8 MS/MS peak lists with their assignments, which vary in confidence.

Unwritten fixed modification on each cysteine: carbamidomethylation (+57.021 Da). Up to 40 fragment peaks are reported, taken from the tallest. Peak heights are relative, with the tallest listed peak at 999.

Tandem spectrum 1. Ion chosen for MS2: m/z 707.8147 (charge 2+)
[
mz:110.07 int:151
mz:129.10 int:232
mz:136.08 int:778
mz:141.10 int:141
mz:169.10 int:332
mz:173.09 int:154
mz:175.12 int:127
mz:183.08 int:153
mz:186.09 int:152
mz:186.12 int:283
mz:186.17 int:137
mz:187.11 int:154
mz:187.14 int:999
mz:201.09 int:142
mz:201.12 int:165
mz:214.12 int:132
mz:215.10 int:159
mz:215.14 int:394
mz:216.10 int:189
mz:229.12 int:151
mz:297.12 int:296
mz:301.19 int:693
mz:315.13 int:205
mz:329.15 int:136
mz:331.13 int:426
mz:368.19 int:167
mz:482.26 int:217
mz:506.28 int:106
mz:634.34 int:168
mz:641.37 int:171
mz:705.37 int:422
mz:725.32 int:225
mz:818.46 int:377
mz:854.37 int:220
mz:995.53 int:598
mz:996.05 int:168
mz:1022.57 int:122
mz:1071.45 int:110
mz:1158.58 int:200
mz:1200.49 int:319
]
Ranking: no reliable match

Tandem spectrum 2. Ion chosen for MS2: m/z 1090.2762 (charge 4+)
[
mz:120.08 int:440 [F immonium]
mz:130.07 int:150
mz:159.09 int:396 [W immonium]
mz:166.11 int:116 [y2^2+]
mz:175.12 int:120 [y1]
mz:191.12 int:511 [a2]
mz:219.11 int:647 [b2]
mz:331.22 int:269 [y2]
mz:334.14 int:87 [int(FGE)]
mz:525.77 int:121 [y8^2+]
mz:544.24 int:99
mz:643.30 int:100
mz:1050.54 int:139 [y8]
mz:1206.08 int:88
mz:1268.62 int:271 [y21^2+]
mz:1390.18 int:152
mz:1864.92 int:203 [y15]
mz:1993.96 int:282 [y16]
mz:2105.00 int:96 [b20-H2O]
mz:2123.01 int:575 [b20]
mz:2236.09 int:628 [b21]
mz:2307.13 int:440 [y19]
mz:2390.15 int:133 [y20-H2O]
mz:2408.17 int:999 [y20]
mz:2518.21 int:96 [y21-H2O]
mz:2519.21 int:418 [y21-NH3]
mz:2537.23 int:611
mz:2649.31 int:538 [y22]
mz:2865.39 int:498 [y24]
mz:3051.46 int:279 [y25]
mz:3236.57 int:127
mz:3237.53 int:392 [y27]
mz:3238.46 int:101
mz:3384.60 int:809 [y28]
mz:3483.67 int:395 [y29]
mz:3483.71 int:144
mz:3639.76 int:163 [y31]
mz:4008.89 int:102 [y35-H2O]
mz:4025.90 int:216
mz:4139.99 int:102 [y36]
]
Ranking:
1. AFIN(deam)GNTGVVFGEWSEIQTAIEENQSKIEDYVVENDRR, 0.70
2. AFINGN(deam)TGVVFGEWSEIQTAIEENQSKIEDYVVENDRR, 0.10
Positional isomers that this scan does not fully resolve.

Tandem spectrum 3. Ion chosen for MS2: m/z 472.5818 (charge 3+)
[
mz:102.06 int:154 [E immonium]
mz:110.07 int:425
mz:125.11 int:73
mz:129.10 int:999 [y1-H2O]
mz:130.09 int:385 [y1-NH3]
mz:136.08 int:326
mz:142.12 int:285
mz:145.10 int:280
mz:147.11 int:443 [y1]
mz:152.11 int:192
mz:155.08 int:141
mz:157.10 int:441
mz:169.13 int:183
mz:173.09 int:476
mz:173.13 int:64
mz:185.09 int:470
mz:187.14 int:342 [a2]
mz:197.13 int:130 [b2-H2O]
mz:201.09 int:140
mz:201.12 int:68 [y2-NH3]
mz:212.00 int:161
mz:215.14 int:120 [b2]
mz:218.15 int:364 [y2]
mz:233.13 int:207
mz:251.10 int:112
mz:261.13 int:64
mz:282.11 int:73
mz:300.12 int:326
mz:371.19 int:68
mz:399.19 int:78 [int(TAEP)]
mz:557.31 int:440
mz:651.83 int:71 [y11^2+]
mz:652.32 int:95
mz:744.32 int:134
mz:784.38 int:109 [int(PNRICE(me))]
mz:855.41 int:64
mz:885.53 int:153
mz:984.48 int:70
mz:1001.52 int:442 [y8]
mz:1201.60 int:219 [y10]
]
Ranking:
1. LTAEPNRICE(me)AK, 0.45
2. LTAEPNR(me)ICEAK, 0.40
Positional isomers that this scan does not fully resolve.

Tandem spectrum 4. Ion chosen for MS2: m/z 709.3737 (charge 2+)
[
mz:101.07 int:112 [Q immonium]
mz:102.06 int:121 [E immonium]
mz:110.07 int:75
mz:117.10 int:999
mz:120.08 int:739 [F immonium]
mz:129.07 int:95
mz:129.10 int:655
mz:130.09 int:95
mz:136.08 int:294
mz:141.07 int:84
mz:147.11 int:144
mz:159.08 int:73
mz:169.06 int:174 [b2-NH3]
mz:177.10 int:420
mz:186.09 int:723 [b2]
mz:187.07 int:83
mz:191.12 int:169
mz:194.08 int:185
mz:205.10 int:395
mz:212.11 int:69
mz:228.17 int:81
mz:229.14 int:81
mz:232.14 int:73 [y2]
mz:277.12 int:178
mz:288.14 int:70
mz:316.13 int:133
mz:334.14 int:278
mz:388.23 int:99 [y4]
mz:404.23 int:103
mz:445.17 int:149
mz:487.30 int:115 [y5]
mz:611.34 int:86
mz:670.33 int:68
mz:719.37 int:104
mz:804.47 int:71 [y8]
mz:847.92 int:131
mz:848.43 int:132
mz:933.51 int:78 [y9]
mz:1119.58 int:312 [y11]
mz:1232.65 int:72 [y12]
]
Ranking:
1. GQIGEEFAVVGVGR, 0.99
Share of listed intensity explained: 33% | Residues the ladder does not order: G1-Q2, G4-E5, F7-V9, G11-V12, G13-R14

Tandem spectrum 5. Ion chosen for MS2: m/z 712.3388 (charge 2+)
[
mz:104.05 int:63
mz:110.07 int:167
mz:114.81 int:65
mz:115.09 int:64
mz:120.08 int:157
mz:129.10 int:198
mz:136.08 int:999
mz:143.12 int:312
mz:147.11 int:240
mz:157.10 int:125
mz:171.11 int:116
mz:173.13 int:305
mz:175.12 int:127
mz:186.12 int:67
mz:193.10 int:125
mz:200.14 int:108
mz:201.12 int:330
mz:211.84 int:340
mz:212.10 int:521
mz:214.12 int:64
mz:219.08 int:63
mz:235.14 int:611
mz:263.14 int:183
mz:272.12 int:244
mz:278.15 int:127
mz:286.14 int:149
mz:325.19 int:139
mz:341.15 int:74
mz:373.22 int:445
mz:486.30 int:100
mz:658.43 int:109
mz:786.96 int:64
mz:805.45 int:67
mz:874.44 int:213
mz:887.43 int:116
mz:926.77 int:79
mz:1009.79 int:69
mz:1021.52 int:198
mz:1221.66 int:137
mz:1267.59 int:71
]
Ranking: none found

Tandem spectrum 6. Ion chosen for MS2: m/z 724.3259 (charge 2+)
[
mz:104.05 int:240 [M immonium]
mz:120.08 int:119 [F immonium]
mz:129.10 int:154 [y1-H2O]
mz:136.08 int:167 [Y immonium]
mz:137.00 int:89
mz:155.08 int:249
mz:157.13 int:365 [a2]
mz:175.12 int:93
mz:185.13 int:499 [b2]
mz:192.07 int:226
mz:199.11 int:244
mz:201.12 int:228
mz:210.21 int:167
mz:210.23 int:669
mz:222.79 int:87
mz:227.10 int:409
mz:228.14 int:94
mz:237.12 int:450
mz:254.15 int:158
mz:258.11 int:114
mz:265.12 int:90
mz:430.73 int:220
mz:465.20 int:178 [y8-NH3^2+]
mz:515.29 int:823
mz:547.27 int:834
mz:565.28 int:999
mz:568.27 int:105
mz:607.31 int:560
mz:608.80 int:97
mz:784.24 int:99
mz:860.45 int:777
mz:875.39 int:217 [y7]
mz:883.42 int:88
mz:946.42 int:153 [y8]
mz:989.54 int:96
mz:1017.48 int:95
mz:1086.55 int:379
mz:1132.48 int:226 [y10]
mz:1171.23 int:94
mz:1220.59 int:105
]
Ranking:
1. LAMDAASSEFYN(deam)K, 0.65

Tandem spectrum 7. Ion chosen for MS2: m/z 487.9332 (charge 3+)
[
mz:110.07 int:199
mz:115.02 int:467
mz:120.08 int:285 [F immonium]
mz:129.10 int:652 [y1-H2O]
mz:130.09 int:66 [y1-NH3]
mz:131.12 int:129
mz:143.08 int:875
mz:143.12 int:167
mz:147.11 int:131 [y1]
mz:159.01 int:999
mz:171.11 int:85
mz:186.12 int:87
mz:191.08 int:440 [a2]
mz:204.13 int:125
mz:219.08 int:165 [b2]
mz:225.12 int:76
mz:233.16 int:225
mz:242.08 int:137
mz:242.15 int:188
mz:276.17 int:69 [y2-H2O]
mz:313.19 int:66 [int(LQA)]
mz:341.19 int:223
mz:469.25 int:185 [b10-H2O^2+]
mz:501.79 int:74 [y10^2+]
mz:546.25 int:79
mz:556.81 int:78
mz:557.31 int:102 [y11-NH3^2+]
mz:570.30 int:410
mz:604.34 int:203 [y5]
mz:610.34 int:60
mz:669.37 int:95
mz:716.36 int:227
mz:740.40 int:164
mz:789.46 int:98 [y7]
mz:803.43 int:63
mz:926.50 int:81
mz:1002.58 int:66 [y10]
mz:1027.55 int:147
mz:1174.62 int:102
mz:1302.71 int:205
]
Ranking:
1. SMLQAAAGKPVNFK, 0.90
Share of listed intensity explained: 31% | Residues the ladder does not order: S1-M2, L3-Q4, G8-K9, P10-F13

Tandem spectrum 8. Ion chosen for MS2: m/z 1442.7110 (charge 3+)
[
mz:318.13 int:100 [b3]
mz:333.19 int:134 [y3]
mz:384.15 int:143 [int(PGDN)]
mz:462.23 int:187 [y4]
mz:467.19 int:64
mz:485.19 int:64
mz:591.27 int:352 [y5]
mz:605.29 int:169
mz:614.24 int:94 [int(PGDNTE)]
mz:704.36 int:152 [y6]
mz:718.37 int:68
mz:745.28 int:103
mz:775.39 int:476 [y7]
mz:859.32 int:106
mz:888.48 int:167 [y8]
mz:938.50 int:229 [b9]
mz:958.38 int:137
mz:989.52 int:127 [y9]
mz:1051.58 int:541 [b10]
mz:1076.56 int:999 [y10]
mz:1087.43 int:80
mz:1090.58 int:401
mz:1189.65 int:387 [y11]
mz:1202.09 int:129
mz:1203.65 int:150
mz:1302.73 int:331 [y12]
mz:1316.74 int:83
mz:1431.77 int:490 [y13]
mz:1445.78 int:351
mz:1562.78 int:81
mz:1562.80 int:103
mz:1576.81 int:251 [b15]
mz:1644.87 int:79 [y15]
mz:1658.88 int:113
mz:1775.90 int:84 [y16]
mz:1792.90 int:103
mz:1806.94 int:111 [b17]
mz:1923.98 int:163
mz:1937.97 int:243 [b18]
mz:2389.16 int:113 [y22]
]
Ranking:
1. TTDVTGIIHLPEGVE(me)MVMPGDNTEMNVELISTIAIEEGTR, 0.15
2. TTDVTGIIHLPE(me)GVEMVMPGDNTEMNVELISTIAIEEGTR, 0.15
Positional isomers that this scan does not fully resolve.

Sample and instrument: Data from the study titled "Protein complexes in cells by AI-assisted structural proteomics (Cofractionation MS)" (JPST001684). The sample material stems from Bacillus subtilis subsp. subtilis str. 168. Cleaved with trypsin. MS/MS acquired on Q Exactive.